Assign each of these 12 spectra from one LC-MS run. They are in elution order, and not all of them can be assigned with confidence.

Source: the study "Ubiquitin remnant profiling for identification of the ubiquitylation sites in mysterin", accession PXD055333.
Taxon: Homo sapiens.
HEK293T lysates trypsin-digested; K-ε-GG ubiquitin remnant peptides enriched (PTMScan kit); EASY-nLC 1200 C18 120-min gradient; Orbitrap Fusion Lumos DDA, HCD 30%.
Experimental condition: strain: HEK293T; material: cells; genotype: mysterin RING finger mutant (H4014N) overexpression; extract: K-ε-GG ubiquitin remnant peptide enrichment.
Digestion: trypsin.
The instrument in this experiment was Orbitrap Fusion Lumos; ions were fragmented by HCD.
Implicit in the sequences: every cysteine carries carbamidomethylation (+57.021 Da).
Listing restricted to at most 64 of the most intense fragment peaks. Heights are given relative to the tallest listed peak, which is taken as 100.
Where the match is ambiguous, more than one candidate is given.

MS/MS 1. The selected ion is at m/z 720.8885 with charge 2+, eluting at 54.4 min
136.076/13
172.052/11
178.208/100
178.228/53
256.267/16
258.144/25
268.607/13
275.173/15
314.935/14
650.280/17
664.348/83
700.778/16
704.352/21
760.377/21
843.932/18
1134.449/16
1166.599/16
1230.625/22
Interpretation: LPDLK[GG]DAEAVQK
How sure: 90%
Could also be: none found
Peak assignments:
136.076/13 <unassigned>
172.052/11 <unassigned>
178.208/100 <unassigned>
178.228/53 <unassigned>
256.267/16 <unassigned>
258.144/25 <y2-NH3>
268.607/13 <unassigned>
275.173/15 <y2>
314.935/14 <unassigned>
650.280/17 <unassigned>
664.348/83 <y11++>
700.778/16 <unassigned>
704.352/21 <unassigned>
760.377/21 <y7>
843.932/18 <unassigned>
1134.449/16 <unassigned>
1166.599/16 <b10>
1230.625/22 <y10>

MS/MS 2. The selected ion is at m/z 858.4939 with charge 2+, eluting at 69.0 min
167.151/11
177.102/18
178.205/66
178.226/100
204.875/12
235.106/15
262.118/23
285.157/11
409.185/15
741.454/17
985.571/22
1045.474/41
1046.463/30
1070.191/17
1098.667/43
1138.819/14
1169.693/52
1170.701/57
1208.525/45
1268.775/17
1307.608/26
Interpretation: YAVNVALQK[GG]VQQLK
How sure: 45%
Could also be: YAVNVALQKVQQLK[GG] (45%)
Peak assignments for the first candidate:
167.151/11 <unassigned>
177.102/18 <unassigned>
178.205/66 <unassigned>
178.226/100 <unassigned>
204.875/12 <unassigned>
235.106/15 <b2>
262.118/23 <unassigned>
285.157/11 <internal AVN>
409.185/15 <unassigned>
741.454/17 <y12++>
985.571/22 <y7>
1045.474/41 <unassigned>
1046.463/30 <unassigned>
1070.191/17 <unassigned>
1098.667/43 <y8>
1138.819/14 <unassigned>
1169.693/52 <y9>
1170.701/57 <y9 isotope>
1208.525/45 <unassigned>
1268.775/17 <y10>
1307.608/26 <unassigned>
Probably mixed in: GFGFVYFQNHDAADK/2 at m/z 858.39, with 262.118 is b3; 409.185 is b4; 1045.474 is y9; 1208.525 is y10; 1307.608 is y11

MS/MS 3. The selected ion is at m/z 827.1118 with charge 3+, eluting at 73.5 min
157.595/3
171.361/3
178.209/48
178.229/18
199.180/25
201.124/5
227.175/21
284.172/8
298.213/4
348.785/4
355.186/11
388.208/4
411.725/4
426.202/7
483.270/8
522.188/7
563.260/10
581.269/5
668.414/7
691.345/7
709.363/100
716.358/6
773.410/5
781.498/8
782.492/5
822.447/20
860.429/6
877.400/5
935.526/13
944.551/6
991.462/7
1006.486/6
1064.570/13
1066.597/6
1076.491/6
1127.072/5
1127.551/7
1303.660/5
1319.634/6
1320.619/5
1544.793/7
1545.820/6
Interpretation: IIAQK[GG]IYGADDIELLPEAQHK
How sure: 99%
Could also be: none found
Peak assignments:
157.595/3 <unassigned>
171.361/3 <unassigned>
178.209/48 <unassigned>
178.229/18 <unassigned>
199.180/25 <a2>
201.124/5 <unassigned>
227.175/21 <b2>
284.172/8 <y2>
298.213/4 <b3>
348.785/4 <unassigned>
355.186/11 <y6++>
388.208/4 <unassigned>
411.725/4 <y7++>
426.202/7 <unassigned>
483.270/8 <y4>
522.188/7 <unassigned>
563.260/10 <internal PEAQH>
581.269/5 <unassigned>
668.414/7 <b5>
691.345/7 <y6-H2O>
709.363/100 <y6>
716.358/6 <unassigned>
773.410/5 <unassigned>
781.498/8 <b6>
782.492/5 <unassigned>
822.447/20 <y7>
860.429/6 <unassigned>
877.400/5 <unassigned>
935.526/13 <y8>
944.551/6 <b7>
991.462/7 <unassigned>
1006.486/6 <unassigned>
1064.570/13 <y9>
1066.597/6 <unassigned>
1076.491/6 <unassigned>
1127.072/5 <y19++>
1127.551/7 <unassigned>
1303.660/5 <unassigned>
1319.634/6 <unassigned>
1320.619/5 <unassigned>
1544.793/7 <b13>
1545.820/6 <unassigned>

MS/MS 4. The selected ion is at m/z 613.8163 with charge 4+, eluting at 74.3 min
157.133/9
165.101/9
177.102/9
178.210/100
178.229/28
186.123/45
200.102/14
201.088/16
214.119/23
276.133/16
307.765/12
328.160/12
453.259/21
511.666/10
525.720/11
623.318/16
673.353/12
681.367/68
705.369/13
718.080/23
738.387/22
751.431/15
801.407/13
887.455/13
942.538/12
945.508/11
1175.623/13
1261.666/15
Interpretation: RPGAALDPGCVLAK[GG]MQLDNPSK
How sure: 60%
Could also be: none found
Peak assignments:
157.133/9 <unassigned>
165.101/9 <unassigned>
177.102/9 <unassigned>
178.210/100 <unassigned>
178.229/28 <unassigned>
186.123/45 <unassigned>
200.102/14 <internal GAA>
201.088/16 <unassigned>
214.119/23 <y4-H2O++>
276.133/16 <unassigned>
307.765/12 <unassigned>
328.160/12 <unassigned>
453.259/21 <b5>
511.666/10 <unassigned>
525.720/11 <unassigned>
623.318/16 <y10++>
673.353/12 <y6>
681.367/68 <b7>
705.369/13 <unassigned>
718.080/23 <unassigned>
738.387/22 <unassigned>
751.431/15 <unassigned>
801.407/13 <y7>
887.455/13 <unassigned>
942.538/12 <unassigned>
945.508/11 <unassigned>
1175.623/13 <unassigned>
1261.666/15 <unassigned>

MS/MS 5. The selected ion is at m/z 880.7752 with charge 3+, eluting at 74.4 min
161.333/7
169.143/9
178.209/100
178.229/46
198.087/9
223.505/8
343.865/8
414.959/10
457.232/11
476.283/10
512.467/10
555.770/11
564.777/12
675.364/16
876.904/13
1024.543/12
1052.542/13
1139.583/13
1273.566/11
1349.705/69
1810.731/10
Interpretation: QQATQGWINTYPLSSGMSTISK[GG]K
How sure: 55%
Could also be: none found
Peak assignments:
161.333/7 <unassigned>
169.143/9 <unassigned>
178.209/100 <unassigned>
178.229/46 <unassigned>
198.087/9 <unassigned>
223.505/8 <unassigned>
343.865/8 <unassigned>
414.959/10 <unassigned>
457.232/11 <unassigned>
476.283/10 <y3>
512.467/10 <unassigned>
555.770/11 <unassigned>
564.777/12 <unassigned>
675.364/16 <y12++>
876.904/13 <unassigned>
1024.543/12 <unassigned>
1052.542/13 <y9>
1139.583/13 <y10>
1273.566/11 <unassigned>
1349.705/69 <y12>
1810.731/10 <unassigned>

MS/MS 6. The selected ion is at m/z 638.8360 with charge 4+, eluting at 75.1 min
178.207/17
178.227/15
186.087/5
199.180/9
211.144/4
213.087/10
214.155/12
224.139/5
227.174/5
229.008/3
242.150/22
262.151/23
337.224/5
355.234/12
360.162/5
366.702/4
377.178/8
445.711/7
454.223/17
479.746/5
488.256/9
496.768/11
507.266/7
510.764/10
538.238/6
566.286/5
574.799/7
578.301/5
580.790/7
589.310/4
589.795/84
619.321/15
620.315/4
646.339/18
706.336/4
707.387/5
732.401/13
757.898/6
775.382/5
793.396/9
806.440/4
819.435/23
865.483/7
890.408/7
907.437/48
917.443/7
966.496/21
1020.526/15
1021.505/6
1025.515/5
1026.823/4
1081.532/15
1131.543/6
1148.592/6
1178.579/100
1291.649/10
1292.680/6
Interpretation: ANALHATNNLQIIPDFSLK[GG]DSR
How sure: 99%
Could also be: none found
Peak assignments:
178.207/17 <unassigned>
178.227/15 <unassigned>
186.087/5 <b2>
199.180/9 <internal II-CO>
211.144/4 <internal IP>
213.087/10 <internal PD>
214.155/12 <internal LQ-CO>
224.139/5 <unassigned>
227.174/5 <internal II>
229.008/3 <unassigned>
242.150/22 <internal LQ>
262.151/23 <y2>
337.224/5 <unassigned>
355.234/12 <internal LQI>
360.162/5 <unassigned>
366.702/4 <y5++>
377.178/8 <y3>
445.711/7 <b9-NH3++>
454.223/17 <b9++>
479.746/5 <unassigned>
488.256/9 <unassigned>
496.768/11 <unassigned>
507.266/7 <b5>
510.764/10 <b10++>
538.238/6 <unassigned>
566.286/5 <b11-NH3++>
574.799/7 <b11++>
578.301/5 <b6>
580.790/7 <y9-H2O++>
589.310/4 <unassigned>
589.795/84 <y9++>
619.321/15 <y4>
620.315/4 <unassigned>
646.339/18 <y10++>
706.336/4 <unassigned>
707.387/5 <unassigned>
732.401/13 <y5>
757.898/6 <y12-H2O++>
775.382/5 <b8-H2O>
793.396/9 <b8>
806.440/4 <unassigned>
819.435/23 <y6>
865.483/7 <unassigned>
890.408/7 <b9-NH3>
907.437/48 <b9>
917.443/7 <unassigned>
966.496/21 <y7>
1020.526/15 <b10>
1021.505/6 <unassigned>
1025.515/5 <unassigned>
1026.823/4 <unassigned>
1081.532/15 <y8>
1131.543/6 <b11-NH3>
1148.592/6 <b11>
1178.579/100 <y9>
1291.649/10 <y10>
1292.680/6 <unassigned>

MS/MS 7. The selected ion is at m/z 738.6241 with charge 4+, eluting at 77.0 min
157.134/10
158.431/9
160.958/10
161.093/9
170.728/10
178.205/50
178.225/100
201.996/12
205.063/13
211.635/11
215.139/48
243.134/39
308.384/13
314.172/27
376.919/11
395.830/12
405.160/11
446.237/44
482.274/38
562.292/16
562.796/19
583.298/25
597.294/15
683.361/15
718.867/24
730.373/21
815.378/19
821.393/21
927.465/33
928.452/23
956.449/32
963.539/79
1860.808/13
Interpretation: ELALGSNK[GG]LGDVGM[Oxidation]AELCPGLLHPSSR
How sure: 90%
Could also be: none found
Peak assignments:
157.134/10 <unassigned>
158.431/9 <unassigned>
160.958/10 <unassigned>
161.093/9 <unassigned>
170.728/10 <unassigned>
178.205/50 <unassigned>
178.225/100 <unassigned>
201.996/12 <unassigned>
205.063/13 <internal GM[Oxidation]>
211.635/11 <unassigned>
215.139/48 <a2>
243.134/39 <b2>
308.384/13 <unassigned>
314.172/27 <b3>
376.919/11 <unassigned>
395.830/12 <unassigned>
405.160/11 <unassigned>
446.237/44 <y4>
482.274/38 <y9++>
562.292/16 <y10++>
562.796/19 <y10++ isotope>
583.298/25 <y5>
597.294/15 <unassigned>
683.361/15 <y12++>
718.867/24 <y13++>
730.373/21 <unassigned>
815.378/19 <unassigned>
821.393/21 <unassigned>
927.465/33 <unassigned>
928.452/23 <unassigned>
956.449/32 <y18++>
963.539/79 <y9>
1860.808/13 <unassigned>

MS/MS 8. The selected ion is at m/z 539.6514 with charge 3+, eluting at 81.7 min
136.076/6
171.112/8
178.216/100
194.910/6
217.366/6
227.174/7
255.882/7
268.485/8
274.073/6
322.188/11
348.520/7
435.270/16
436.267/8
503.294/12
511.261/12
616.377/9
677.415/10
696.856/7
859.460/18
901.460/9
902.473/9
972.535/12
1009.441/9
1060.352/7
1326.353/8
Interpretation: VAIFTLINEINK[GG]K
How sure: 80%
Could also be: VAIFTLINEINKK[GG] (5%)
Peak assignments for the first candidate:
136.076/6 <unassigned>
171.112/8 <b2>
178.216/100 <unassigned>
194.910/6 <unassigned>
217.366/6 <unassigned>
227.174/7 <unassigned>
255.882/7 <unassigned>
268.485/8 <unassigned>
274.073/6 <unassigned>
322.188/11 <unassigned>
348.520/7 <unassigned>
435.270/16 <unassigned>
436.267/8 <unassigned>
503.294/12 <y3>
511.261/12 <unassigned>
616.377/9 <y4>
677.415/10 <unassigned>
696.856/7 <unassigned>
859.460/18 <y6>
901.460/9 <unassigned>
902.473/9 <unassigned>
972.535/12 <unassigned>
1009.441/9 <unassigned>
1060.352/7 <unassigned>
1326.353/8 <unassigned>

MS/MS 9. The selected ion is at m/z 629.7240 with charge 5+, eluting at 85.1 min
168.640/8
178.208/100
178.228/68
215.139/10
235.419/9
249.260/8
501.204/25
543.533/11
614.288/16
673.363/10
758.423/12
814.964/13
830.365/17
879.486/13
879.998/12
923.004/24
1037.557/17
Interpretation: RNDDISELEDLSELEDLKDAK[GG]LQTLK
How sure: 35%
Could also be: RNDDISELEDLSELEDLK[GG]DAKLQTLK (30%); RNDDISELEDLSELEDLKDAKLQTLK[GG] (25%)
Peak assignments for the first candidate:
168.640/8 <unassigned>
178.208/100 <unassigned>
178.228/68 <unassigned>
215.139/10 <unassigned>
235.419/9 <unassigned>
249.260/8 <unassigned>
501.204/25 <b4>
543.533/11 <unassigned>
614.288/16 <b5>
673.363/10 <unassigned>
758.423/12 <y12++>
814.964/13 <y13++>
830.365/17 <b7>
879.486/13 <y14++>
879.998/12 <unassigned>
923.004/24 <y15++>
1037.557/17 <unassigned>

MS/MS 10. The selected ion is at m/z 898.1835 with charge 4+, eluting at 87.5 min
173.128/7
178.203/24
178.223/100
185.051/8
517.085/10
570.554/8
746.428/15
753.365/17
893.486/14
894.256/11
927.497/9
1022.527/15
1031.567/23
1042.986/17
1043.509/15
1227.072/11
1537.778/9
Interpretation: EIFFHYSEFKGDLETLQPGDDVEFTIK[GG]DR
How sure: 60%
Could also be: none found
Peak assignments:
173.128/7 <unassigned>
178.203/24 <unassigned>
178.223/100 <unassigned>
185.051/8 <unassigned>
517.085/10 <unassigned>
570.554/8 <unassigned>
746.428/15 <unassigned>
753.365/17 <y12++>
893.486/14 <y6>
894.256/11 <unassigned>
927.497/9 <unassigned>
1022.527/15 <y7>
1031.567/23 <unassigned>
1042.986/17 <unassigned>
1043.509/15 <unassigned>
1227.072/11 <unassigned>
1537.778/9 <unassigned>

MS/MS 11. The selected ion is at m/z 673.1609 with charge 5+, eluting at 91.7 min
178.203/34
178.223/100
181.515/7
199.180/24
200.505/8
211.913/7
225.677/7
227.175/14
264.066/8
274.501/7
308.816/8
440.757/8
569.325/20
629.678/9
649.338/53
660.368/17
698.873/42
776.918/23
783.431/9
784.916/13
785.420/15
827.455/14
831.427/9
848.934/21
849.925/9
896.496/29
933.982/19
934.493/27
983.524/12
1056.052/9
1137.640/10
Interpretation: LIAEK[GG]VQAERPDTMLGVVCGALHVADVSLR
How sure: 90%
Could also be: none found
Peak assignments:
178.203/34 <unassigned>
178.223/100 <unassigned>
181.515/7 <unassigned>
199.180/24 <a2>
200.505/8 <unassigned>
211.913/7 <unassigned>
225.677/7 <unassigned>
227.175/14 <b2>
264.066/8 <unassigned>
274.501/7 <unassigned>
308.816/8 <unassigned>
440.757/8 <unassigned>
569.325/20 <y11++>
629.678/9 <unassigned>
649.338/53 <y12++>
660.368/17 <y6>
698.873/42 <y13++>
776.918/23 <y15++>
783.431/9 <unassigned>
784.916/13 <unassigned>
785.420/15 <unassigned>
827.455/14 <unassigned>
831.427/9 <unassigned>
848.934/21 <b14++>
849.925/9 <unassigned>
896.496/29 <y8>
933.982/19 <b16++>
934.493/27 <unassigned>
983.524/12 <b17++>
1056.052/9 <unassigned>
1137.640/10 <y11>

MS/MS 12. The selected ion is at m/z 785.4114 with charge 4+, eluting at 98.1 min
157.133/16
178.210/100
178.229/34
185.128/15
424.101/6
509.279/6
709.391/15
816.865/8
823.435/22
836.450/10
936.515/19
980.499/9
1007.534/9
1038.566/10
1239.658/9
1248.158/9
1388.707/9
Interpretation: LAESMIQNLIK[GG]HLPDQEQLNSLSQFK
How sure: 60%
Could also be: none found
Peak assignments:
157.133/16 <a2>
178.210/100 <unassigned>
178.229/34 <unassigned>
185.128/15 <b2>
424.101/6 <unassigned>
509.279/6 <y4>
709.391/15 <y6>
816.865/8 <unassigned>
823.435/22 <y7>
836.450/10 <unassigned>
936.515/19 <y8>
980.499/9 <unassigned>
1007.534/9 <unassigned>
1038.566/10 <unassigned>
1239.658/9 <unassigned>
1248.158/9 <unassigned>
1388.707/9 <unassigned>